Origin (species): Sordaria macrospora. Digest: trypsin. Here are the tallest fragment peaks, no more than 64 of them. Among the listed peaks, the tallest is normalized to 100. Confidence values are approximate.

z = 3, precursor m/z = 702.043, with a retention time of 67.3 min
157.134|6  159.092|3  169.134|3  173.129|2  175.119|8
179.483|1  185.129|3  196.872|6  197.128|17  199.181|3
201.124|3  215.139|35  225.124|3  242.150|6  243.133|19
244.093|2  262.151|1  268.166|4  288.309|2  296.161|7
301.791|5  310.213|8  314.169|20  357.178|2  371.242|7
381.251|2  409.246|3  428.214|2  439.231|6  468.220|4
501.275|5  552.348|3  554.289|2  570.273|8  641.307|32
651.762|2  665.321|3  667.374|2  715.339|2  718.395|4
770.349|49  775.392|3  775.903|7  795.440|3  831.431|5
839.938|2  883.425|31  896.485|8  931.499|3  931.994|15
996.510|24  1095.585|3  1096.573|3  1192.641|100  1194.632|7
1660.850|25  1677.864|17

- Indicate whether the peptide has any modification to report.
  No modifications to list.

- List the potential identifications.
  ELALQDGGKPVLIEAMTYR (very high, 99%)

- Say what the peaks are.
  - y1, 175.119
- y3, 439.231
- y4, 570.273
- y5, 641.307
- y6, 770.349
- y7, 883.425
- y8, 996.510
- y9, 1095.585
- y10, 1192.641
- y14++, 775.392
- y15, 1677.864
- y17++, 931.499
- b2, 243.133
- b3, 314.169
- y15-NH3, 1660.850
- b2-H2O, 225.124
- b3-H2O, 296.161
- b4-H2O, 409.246
- a2, 215.139
- int LA-CO, 157.134
- int PV-CO, 169.134
- int LA, 185.129
- int PV, 197.128
- int LQ, 242.150
- int QD, 244.093
- int PVL, 310.213
- int LQD, 357.178
- int ALQD, 428.214

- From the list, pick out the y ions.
  y1, y3, y4, y5, y6, y7, y8, y9, y10, y14, y15 and y17.